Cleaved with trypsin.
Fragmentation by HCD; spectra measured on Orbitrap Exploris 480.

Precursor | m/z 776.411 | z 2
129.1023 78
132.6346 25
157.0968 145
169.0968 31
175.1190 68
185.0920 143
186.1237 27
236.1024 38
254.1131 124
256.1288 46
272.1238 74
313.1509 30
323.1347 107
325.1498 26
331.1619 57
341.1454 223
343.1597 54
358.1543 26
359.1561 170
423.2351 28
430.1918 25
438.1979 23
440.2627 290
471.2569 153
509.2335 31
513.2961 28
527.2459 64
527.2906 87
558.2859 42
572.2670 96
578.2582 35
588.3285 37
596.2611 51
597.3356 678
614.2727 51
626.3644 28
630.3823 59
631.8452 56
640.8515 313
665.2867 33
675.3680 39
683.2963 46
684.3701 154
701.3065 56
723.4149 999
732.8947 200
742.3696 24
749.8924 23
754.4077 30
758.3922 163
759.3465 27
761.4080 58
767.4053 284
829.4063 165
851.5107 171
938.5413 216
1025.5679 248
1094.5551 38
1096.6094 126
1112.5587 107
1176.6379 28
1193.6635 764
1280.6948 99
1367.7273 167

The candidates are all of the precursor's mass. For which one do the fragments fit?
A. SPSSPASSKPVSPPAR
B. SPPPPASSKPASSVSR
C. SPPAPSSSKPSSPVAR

A = SPSSPASSKPVSPPAR. Match counts for b and y ions: 25 for A, 5 for B and 5 for C.

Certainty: 0.99
Interpreted peaks: 723.41 (y7); 1193.66 (y12); 597.34 (y12++); 640.85 (y13++); 440.26 (y4); 767.41 (p-H2O++); 1025.57 (y10); 341.15 (b4-H2O); 938.54 (y9); 732.89 (y15++); 851.51 (y8); 359.16 (b4); 1367.73 (y14); 829.41 (b9); 684.37 (y14++); 471.26 (PASSK internal); 157.10 (a2); 185.09 (b2); 1096.61 (y11); 254.11 (b3-H2O); 1112.56 (b12); 1280.69 (y13); 527.29 (y5); 272.12 (b3); 175.12 (y1); 527.25 (b6); 331.16 (a4); 701.31 (b8); 631.85 (y13-H2O++); 343.16 (SSPA internal); 614.27 (b7); 683.30 (b8-H2O); 256.13 (SPA internal); 675.37 (y14-H2O++); 1094.56 (b12-H2O); 588.33 (y12-H2O++); 509.23 (b6-H2O); 169.10 (PA internal); 423.24 (y4-NH3); 1176.64 (y12-NH3); 513.30 (y10++); 626.36 (y6); 438.20 (b5-H2O)